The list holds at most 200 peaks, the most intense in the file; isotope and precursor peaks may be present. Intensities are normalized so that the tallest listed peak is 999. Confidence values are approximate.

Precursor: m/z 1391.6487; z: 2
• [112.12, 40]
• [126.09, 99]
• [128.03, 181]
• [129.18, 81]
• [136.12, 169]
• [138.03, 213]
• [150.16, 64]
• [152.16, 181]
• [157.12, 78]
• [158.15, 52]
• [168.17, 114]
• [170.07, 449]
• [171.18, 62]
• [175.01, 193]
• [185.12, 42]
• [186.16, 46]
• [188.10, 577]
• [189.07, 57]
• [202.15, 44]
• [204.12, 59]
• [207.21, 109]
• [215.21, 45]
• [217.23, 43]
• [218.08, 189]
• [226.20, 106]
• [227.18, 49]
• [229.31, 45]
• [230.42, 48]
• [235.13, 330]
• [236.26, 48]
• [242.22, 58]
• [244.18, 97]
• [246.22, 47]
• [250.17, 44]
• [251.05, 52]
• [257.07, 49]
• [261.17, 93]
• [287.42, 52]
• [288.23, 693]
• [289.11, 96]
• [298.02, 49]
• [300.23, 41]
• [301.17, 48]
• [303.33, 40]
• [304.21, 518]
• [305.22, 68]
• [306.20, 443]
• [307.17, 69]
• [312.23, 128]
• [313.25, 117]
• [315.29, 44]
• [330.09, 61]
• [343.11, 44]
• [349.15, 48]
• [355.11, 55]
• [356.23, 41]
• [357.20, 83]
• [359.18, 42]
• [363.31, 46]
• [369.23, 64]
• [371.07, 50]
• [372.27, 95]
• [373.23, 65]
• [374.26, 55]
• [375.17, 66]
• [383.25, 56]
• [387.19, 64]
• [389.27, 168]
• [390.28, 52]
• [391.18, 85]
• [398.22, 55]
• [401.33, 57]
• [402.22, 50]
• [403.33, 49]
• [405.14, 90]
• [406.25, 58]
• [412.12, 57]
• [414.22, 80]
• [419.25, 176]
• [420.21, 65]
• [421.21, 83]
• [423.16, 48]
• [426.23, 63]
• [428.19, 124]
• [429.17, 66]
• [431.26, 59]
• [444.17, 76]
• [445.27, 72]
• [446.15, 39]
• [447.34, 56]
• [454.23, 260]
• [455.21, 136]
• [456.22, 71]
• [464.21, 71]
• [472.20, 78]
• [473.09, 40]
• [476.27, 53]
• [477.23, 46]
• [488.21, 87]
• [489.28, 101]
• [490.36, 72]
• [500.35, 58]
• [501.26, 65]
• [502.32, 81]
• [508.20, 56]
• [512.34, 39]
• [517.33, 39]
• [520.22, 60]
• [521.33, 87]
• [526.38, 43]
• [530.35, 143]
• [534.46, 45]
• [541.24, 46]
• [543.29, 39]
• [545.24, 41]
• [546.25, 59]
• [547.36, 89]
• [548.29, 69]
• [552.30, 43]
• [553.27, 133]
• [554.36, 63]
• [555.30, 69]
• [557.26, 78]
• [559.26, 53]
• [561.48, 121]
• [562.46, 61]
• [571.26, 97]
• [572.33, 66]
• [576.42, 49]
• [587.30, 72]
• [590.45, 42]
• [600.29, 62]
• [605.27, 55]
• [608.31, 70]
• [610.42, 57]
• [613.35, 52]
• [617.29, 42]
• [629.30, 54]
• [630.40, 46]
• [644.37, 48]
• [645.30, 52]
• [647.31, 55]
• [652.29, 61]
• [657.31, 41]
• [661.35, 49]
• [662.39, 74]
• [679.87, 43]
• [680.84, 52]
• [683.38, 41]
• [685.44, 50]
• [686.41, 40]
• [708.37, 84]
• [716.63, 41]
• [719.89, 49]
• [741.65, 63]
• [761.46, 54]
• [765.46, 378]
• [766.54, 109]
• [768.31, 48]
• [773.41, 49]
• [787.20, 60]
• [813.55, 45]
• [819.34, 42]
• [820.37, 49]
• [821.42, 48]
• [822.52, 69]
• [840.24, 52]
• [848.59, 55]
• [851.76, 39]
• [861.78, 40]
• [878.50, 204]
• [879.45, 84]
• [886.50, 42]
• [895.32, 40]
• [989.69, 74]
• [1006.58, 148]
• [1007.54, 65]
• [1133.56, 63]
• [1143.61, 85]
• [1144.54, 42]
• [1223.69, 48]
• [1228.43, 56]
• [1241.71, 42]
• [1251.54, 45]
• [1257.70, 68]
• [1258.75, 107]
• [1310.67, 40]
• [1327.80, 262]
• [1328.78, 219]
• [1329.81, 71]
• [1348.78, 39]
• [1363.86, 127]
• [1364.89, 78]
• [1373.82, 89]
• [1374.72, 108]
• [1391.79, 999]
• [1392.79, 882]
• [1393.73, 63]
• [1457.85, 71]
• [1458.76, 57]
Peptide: AYALQDQGYDTVEANHQLGFAADER
How sure: 90%
Mods: none
Theoretical neutral mass: 2781.2631 Da
Cleavages seen: 12 of 24
From protein: GTP cyclohydrolase-2 (ribA, P0A7I8)
Neutral mass: 2781.283 Da
Order taken from the database: A1-Y2, L4-Q5, Q7-V12, E13-A14, F20-D23, E24-R25
Fragment annotation:
ion	m/z
imm. Y	136.12
y(1)-H2O	157.12
a(2)	207.21
b(2)-H2O	217.23
b(2)	235.13
b(3)-H2O	288.23
y(2)	304.21
b(3)	306.20
y(3) or b(4)	419.25
b(5)-NH3	530.35
y(5)-H2O	543.29
b(5)	547.36
b(6)-H2O	644.37
b(6)-NH3	645.30
b(6)	662.39
y(6)	708.37
y(7)	765.46
y(7) iso1	766.54
b(7)-NH3	773.41
y(8)	878.50
y(8) iso1	879.45
y(9)	1006.58
y(9) iso1	1007.54
y(10)	1143.61
y(10) iso1	1144.54
y(11)	1257.70
y(12)-H2O	1310.67
y(13)	1457.85
y(13) iso1	1458.76

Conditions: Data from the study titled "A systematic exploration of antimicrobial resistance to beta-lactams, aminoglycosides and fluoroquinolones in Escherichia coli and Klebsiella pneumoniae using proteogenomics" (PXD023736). The sample material stems from Escherichia coli. The sample: material: cell pellet; medium: Mueller-Hinton II broth; time: overnight culture. Proteins were proteolysed with trypsin. Instrument: Orbitrap Fusion Lumos (fragmentation by HCD). Low-resolution MS/MS; allow 0.5 m/z on fragment masses.